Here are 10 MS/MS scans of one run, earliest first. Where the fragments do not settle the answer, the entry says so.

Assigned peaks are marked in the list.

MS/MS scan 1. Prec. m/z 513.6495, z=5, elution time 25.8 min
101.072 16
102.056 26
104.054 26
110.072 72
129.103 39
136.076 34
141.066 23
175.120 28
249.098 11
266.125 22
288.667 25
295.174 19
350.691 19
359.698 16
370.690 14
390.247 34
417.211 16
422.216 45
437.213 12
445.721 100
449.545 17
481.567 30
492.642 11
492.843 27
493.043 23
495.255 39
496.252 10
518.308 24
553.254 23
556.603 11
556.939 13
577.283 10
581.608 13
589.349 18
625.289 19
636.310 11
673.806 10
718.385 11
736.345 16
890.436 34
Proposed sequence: unknown

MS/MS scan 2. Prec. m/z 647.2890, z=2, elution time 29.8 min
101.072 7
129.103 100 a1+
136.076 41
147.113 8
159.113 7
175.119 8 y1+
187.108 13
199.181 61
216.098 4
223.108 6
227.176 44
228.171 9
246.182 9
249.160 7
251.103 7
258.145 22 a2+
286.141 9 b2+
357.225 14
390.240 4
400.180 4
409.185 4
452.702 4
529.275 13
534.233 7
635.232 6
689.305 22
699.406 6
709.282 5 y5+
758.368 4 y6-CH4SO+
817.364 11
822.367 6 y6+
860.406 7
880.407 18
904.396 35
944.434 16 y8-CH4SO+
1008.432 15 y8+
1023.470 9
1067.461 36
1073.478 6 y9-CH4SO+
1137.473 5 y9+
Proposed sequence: [Carbamidomethyl]-VEGELEEM[Oxidation]ER (moderate)

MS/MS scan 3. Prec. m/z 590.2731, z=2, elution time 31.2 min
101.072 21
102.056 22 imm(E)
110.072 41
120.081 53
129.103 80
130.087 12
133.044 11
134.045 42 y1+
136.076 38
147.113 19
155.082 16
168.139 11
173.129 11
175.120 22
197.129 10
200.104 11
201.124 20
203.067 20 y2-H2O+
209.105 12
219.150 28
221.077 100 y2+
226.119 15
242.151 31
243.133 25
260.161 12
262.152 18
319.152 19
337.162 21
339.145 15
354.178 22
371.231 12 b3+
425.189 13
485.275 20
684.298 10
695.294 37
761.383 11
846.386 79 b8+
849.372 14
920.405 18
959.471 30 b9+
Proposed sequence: KLEGDSTDLSD (moderate)

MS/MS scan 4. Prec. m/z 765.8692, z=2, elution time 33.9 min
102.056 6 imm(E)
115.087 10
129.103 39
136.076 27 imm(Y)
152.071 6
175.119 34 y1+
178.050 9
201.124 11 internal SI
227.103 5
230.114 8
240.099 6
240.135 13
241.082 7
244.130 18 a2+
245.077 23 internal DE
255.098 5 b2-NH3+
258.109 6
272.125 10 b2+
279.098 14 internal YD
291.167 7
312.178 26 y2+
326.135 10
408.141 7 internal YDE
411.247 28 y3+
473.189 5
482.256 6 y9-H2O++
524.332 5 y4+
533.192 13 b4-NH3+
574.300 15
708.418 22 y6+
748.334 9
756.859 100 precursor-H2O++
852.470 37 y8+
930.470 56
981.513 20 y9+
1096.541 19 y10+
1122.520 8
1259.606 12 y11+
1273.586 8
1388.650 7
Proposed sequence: QE[Methyl]YDESGPSIVHR (high)
Molecular formula: C65H99N19O24; Precursor error: +8.4 ppm; Share of listed intensity explained: 66%; Cleavages seen: 9 of 12; Order not shown by the fragments: Q1-E2, S6-G7, P8-S9

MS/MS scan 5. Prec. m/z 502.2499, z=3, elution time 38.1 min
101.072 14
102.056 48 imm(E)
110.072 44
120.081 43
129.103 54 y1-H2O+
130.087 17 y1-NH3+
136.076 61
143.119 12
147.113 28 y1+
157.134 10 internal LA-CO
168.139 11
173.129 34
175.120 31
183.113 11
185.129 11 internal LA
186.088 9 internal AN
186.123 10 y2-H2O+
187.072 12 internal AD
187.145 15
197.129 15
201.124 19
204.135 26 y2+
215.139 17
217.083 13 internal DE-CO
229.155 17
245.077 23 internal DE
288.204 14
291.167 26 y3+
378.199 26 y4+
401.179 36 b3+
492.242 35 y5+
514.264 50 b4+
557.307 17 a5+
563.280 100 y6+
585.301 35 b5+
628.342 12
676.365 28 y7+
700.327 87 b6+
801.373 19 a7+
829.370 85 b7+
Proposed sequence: RDELADEIANSSGK (very high)
Molecular formula: C60H101N19O26; Precursor error: +7.5 ppm; Share of listed intensity explained: 69%; Cleavages seen: 11 of 13; Order not shown by the fragments: R1-E3

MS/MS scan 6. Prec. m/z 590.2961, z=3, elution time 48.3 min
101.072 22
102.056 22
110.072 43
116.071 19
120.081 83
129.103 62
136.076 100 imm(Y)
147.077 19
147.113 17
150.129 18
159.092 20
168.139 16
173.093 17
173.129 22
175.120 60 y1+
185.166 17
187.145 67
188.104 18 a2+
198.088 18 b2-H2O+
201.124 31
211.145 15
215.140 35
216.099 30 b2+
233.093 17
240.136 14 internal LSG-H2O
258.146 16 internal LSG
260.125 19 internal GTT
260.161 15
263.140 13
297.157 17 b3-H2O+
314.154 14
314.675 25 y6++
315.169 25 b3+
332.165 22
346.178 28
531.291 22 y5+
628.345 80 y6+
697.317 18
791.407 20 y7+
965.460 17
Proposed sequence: NTVLSGGTTM[Oxidation]YPGIADR (high)
Molecular formula: C74H121N21O27S; Precursor error: +11.5 ppm; Share of listed intensity explained: 40%; Cleavages seen: 6 of 16; Order not shown by the fragments: N1-T2, L4-M10, G13-D16

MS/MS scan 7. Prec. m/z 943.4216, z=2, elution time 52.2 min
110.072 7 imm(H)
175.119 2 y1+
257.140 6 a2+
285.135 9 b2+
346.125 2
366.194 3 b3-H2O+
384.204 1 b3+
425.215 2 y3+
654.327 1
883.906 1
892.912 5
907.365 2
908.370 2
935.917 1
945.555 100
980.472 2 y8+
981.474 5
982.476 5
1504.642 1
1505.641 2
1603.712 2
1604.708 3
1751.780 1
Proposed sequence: HFVDEYDPTIEDSYR (high)
Molecular formula: C84H116N20O30; Precursor error: +6.4 ppm; Share of listed intensity explained: 19%; Cleavages seen: 5 of 14; Order not shown by the fragments: H1-F2, D4-D7, P8-D12, S13-Y14

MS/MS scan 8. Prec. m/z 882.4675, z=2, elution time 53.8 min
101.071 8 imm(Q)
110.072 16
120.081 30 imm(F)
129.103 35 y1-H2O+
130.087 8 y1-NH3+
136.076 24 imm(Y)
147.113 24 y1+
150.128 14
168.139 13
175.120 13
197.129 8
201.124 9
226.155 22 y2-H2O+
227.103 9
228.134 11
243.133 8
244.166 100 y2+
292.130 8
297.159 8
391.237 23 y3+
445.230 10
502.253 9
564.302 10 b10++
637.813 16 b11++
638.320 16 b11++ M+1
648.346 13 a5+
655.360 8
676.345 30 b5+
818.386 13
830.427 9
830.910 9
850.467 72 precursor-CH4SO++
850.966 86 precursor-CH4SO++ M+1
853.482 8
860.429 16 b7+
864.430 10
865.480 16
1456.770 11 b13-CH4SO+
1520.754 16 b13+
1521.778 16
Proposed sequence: YRDQIPSPGLM[Oxidation]VFPK (very high)
Molecular formula: C81H126N20O22S; Precursor error: +7.3 ppm; Share of listed intensity explained: 71%; Cleavages seen: 7 of 14; Order not shown by the fragments: Y1-I5, P6-S7, P8-L10

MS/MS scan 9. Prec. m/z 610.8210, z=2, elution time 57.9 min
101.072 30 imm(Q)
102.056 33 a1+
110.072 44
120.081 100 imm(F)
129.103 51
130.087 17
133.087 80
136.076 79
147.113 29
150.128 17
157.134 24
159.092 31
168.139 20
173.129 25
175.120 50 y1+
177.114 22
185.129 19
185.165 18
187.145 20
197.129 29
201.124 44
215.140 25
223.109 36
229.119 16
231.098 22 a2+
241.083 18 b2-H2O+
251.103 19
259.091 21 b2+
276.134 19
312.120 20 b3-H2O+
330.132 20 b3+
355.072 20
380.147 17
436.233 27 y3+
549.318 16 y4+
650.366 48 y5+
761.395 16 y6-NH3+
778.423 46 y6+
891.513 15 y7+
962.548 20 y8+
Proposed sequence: EEALQTIFNR (very high)
Molecular formula: C53H85N15O18; Precursor error: +6.3 ppm; Share of listed intensity explained: 41%; Cleavages seen: 7 of 9; Order not shown by the fragments: F8-N9

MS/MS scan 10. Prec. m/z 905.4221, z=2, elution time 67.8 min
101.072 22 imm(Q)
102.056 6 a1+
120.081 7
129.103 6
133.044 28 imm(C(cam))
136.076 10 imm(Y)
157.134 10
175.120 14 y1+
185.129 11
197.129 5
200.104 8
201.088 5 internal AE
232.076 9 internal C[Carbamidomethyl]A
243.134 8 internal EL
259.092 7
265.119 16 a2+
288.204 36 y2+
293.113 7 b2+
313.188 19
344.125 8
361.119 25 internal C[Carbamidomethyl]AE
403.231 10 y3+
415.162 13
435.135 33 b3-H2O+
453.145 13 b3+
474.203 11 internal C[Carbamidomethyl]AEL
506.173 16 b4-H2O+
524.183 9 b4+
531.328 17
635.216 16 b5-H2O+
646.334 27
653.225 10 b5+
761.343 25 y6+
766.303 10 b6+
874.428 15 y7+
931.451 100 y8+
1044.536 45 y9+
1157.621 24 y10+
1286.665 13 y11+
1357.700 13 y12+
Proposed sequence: EYC[Carbamidomethyl]AELLGLDQDDLR (very high)
Molecular formula: C76H120N20O29S; Precursor error: +2.5 ppm; Share of listed intensity explained: 80%; Cleavages seen: 11 of 14; Order not shown by the fragments: E1-Y2, D10-D12

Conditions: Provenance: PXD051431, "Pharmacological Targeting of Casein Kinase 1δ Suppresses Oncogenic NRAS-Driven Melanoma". This one is from Homo sapiens. Recorded for this sample: strain: SK-MEL-103; material: cells; treatment: bait: FLAG-S-NRAS Q61R; extract: tandem affinity purification (anti-FLAG then S-protein). Protease for the digest: trypsin. Which instrument and fragmentation? Q Exactive and HCD.